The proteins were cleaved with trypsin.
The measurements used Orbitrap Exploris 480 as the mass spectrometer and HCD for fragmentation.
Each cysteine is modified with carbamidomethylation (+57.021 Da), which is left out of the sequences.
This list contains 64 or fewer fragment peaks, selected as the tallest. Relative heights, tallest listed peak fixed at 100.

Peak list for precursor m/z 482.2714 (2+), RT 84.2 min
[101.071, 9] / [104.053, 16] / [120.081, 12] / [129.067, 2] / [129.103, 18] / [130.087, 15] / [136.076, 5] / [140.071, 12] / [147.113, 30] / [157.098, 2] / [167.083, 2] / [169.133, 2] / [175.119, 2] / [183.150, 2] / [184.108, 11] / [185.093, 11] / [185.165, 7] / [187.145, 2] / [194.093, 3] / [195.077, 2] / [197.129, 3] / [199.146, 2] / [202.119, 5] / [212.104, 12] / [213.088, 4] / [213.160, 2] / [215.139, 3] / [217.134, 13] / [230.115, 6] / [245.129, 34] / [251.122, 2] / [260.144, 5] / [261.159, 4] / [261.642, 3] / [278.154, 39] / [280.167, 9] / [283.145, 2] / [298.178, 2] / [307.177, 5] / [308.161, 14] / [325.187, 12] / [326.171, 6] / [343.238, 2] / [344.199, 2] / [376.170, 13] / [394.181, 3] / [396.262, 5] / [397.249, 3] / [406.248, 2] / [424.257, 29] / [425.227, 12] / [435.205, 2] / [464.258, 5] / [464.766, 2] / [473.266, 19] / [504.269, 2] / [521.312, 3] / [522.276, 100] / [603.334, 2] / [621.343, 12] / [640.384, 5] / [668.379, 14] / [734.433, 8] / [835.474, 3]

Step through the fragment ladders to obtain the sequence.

The neutral mass calculated from the precursor m/z 482.2714 and charge 2+ is 962.528 Da.

y ladder from the C-terminus, baseline water + proton = 19.018:
y1 147.113: +128.095 = K
y2 278.154: +131.041 = M
y3 425.227: +147.073 = F
y4 522.276: +97.049 = P
y5 621.343: +99.067 = V
y6 734.433: +113.090 = L/I
y7 835.474: +101.041 = T
How far from the last y ion to MH+? 128.06 = Q

Result: QTLVPFMK, 962.526 Da (calculated). Telling L from I takes more than these masses.

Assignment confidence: 0.99
Peaks accounted for:
mz,ion
101.071,a1
104.053,imm. M
120.081,imm. F
129.103,y1-H2O
130.087,y1-NH3
147.113,y1
169.133,int. VP-CO
185.165,int. LV-CO
187.145,int. TL-CO
197.129,int. VP
202.119,a2
212.104,b2-H2O
213.088,b2-NH3
213.160,int. LV
215.139,int. TL
217.134,int. PF-CO
230.115,b2
245.129,int. PF
260.144,y2-H2O
261.642,y4++
278.154,y2
325.187,b3-H2O
326.171,b3-NH3
344.199,int. VPF
376.170,int. PFM
424.257,b4-H2O
425.227,y3
473.266,p-H2O++
504.269,y4-H2O
521.312,b5-H2O
522.276,y4
621.343,y5
668.379,b6-H2O
734.433,y6
835.474,y7